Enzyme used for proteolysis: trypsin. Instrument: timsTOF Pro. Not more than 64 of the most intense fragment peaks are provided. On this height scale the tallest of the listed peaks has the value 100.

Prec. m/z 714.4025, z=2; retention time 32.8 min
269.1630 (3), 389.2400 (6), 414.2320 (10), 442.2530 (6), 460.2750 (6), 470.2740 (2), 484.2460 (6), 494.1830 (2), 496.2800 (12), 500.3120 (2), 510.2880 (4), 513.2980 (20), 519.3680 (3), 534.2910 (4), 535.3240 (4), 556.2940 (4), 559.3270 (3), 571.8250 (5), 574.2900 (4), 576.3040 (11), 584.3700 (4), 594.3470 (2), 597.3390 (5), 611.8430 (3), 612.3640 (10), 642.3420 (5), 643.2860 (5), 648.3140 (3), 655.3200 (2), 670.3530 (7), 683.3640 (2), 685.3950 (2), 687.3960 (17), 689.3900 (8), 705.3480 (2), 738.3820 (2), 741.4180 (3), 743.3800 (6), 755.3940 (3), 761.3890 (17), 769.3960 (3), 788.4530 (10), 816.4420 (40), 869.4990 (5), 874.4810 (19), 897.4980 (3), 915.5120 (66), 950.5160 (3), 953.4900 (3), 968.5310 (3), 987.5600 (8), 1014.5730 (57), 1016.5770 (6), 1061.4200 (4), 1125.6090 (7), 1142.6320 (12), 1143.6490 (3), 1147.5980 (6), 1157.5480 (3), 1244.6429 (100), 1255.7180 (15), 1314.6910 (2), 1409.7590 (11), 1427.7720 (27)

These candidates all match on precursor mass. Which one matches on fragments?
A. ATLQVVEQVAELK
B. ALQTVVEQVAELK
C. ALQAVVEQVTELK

A: ATLQVVEQVAELK. The b and y ion matches total 14 for A, 11 for B and 1 for C.

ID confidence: 0.99
Fragment assignments: y8 at 915.51, y9 at 1014.57, y7 at 816.44, b5 at 513.30, y6 at 687.40, y11 at 1255.72, y10 at 1142.63, b5-NH3 at 496.28, b6 at 612.36, b4 at 414.23, y10-NH3 at 1125.61, y4 at 460.28, y3 at 389.24, y10++ at 571.83, a6 at 584.37, b7 at 741.42, b9 at 968.53, y8-H2O at 897.50, b9-H2O at 950.52, b6-H2O at 594.35